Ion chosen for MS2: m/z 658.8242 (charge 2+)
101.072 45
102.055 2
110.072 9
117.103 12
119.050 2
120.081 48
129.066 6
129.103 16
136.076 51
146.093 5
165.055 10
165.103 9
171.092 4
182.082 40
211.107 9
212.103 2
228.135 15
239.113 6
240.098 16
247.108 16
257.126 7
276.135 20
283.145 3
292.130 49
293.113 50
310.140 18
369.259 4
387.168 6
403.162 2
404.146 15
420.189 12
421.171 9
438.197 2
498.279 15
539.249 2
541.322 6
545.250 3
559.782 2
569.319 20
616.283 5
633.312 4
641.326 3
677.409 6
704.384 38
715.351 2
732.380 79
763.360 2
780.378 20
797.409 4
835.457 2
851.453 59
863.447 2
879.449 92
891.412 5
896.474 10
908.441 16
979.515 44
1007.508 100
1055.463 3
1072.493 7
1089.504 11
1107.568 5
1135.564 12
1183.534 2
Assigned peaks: {"y1 +Y": 182.082, "y2 +Q": 310.140, "y3 +Q": 438.197, "y8": 1089.504, "b2 +VQ": 228.135, "b4 +NR": 498.279, "b5 +A": 569.319, "b6 +Y": 732.380, "b7 +F": 879.449, "b8 +Q": 1007.508, "b9 +Q": 1135.564, "y2-H2O": 292.130, "y2-NH3": 293.113, "y3-H2O": 420.189, "y3-NH3": 421.171, "y8-NH3": 1072.493, "b2-NH3": 211.107, "b6-NH3": 715.351, "a5": 541.322, "a6": 704.384, "a7": 851.453, "a8": 979.515, "a9": 1107.568, "int(QQ)": 257.126, "int(FQ)": 276.135, "imm Q": 101.072, "imm F": 120.081, "imm Y": 136.076}
Ranking: {"VQNRAYFQQY": "almost certain"}
Monoisotopic mass: 1315.6309 Da
Error: +2.2 ppm
Bond coverage: 7 of 9
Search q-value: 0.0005
Source protein: GDP-L-fucose synthase (GFUS, Q13630)
Species: Homo sapiens

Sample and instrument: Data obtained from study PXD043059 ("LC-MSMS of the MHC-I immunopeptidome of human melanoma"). The sample derives from Homo sapiens. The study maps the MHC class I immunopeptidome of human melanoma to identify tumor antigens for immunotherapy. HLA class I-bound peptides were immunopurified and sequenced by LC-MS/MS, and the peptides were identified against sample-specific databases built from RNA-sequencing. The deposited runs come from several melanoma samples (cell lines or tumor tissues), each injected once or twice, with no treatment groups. The sample: extract: MHC class I immunoprecipitated peptides. No protease step here; the peptides were measured undigested. Measurements were performed with orbitrap as the instrument.